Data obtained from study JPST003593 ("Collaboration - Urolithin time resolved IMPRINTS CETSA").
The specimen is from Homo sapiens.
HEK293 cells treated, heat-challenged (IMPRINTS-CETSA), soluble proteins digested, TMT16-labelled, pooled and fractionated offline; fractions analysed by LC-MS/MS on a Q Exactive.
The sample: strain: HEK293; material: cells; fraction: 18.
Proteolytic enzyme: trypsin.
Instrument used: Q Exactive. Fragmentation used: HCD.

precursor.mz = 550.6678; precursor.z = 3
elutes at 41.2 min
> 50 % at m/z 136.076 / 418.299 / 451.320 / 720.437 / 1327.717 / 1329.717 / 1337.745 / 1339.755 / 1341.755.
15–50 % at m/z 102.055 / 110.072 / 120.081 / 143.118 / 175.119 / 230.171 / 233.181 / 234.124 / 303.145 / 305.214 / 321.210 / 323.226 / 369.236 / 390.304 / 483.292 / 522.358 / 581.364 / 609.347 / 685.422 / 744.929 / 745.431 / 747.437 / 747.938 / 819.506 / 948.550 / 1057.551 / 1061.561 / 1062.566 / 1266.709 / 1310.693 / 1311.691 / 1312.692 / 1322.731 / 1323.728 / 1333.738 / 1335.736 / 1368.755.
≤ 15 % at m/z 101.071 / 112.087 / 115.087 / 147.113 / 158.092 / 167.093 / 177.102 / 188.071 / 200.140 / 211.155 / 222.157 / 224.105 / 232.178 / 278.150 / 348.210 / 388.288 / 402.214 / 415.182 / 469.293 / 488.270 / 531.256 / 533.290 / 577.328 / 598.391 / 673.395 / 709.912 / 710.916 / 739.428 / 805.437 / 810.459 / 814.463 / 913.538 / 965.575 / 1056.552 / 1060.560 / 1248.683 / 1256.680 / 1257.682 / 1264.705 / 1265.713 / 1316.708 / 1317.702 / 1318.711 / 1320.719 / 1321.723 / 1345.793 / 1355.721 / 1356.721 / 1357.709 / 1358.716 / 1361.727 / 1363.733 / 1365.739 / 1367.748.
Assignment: (tmtpro)-LYRVEYAK(tmtpro)
Certainty: high
Modifications: a TMTpro tag on the N-terminus and a TMTpro tag on K8
Theoretical neutral mass: 1648.9798 Da
Explained intensity: 26%
Bonds covered: 7 of 7
Source protein: Poly [ADP-ribose] polymerase 1 (PARP1, P09874)
Protein positions: 8-15
Assigned peaks: 102.055 is Imm-E, 112.087 is Imm-R-17, 136.076 is Imm-Y, 305.214 is intact tag, 369.236 is b3^2+, 390.304 is a1, 418.299 is b1, 451.320 is y1, 483.292 is b5^2+, 522.358 is y2, 581.364 is b2, 685.422 is y3, 720.437 is b3-17, 814.463 is y4, 819.506 is b4-17, 913.538 is y5, 948.550 is b5-17, 965.575 is b5